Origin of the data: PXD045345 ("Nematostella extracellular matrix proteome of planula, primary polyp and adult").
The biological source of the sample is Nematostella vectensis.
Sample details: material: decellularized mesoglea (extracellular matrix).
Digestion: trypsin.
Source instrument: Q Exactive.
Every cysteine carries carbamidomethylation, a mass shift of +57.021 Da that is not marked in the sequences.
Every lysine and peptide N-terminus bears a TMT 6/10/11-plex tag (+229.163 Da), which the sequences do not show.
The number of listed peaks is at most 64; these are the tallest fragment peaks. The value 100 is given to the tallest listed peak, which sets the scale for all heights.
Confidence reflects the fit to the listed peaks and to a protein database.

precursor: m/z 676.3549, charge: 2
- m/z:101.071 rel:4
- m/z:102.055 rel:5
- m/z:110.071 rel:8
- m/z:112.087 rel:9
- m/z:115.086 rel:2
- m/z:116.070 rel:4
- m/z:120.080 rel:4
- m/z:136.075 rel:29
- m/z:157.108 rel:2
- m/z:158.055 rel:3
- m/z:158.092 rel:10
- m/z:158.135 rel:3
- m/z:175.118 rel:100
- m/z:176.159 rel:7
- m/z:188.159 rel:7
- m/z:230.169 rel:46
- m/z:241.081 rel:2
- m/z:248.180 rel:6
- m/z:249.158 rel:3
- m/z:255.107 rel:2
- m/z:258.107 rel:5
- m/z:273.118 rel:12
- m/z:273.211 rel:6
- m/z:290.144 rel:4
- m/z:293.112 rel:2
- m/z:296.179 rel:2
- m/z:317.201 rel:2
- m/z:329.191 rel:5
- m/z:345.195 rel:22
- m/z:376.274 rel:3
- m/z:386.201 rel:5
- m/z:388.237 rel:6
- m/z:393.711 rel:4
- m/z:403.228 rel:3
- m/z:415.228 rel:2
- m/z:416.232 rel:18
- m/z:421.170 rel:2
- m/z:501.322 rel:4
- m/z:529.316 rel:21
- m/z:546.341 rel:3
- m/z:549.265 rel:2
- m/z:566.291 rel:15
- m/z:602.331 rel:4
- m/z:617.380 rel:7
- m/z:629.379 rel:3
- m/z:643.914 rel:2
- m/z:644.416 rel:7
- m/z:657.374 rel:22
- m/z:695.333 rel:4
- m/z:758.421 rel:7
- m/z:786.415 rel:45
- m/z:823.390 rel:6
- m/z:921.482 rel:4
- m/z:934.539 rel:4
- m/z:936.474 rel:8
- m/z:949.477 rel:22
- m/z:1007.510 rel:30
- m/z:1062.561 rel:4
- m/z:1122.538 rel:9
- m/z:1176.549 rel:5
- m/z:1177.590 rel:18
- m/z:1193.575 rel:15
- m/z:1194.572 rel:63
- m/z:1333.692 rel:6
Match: DALQEYIDR
Confidence: 99%
Molecular formula: C56[13C]4H95N14[15N]O20
Error: -2.2 ppm
Cleavages seen: 8 of 8
Source protein: Motile sperm domain-containing protein 2 (NEMVEDRAFT_v1g241034, A7RVS8)
Species: Nematostella vectensis
Precursor neutral mass: 1350.695 Da
Residues whose order the peaks leave open: none
Peak labels:
101.071	Imm-Q
102.055	Imm-E
112.087	Imm-R-NH3
136.075	Imm-Y
157.108	y1-H2O
158.092	y1-NH3
175.118	y1
230.169	intact tag
258.107	internal QE
273.118	y2-NH3
290.144	y2
293.112	internal EY
317.201	a1
345.195	b1
386.201	y3-NH3
388.237	a2
403.228	y3
416.232	b2
421.170	internal QEY
501.322	a3
529.316	b3
549.265	y4-NH3
566.291	y4
629.379	a4
657.374	b4
695.333	y5
758.421	a5
786.415	b5
823.390	y6
921.482	a6
936.474	y7
949.477	b6
1007.510	y8
1062.561	b7
1177.590	b8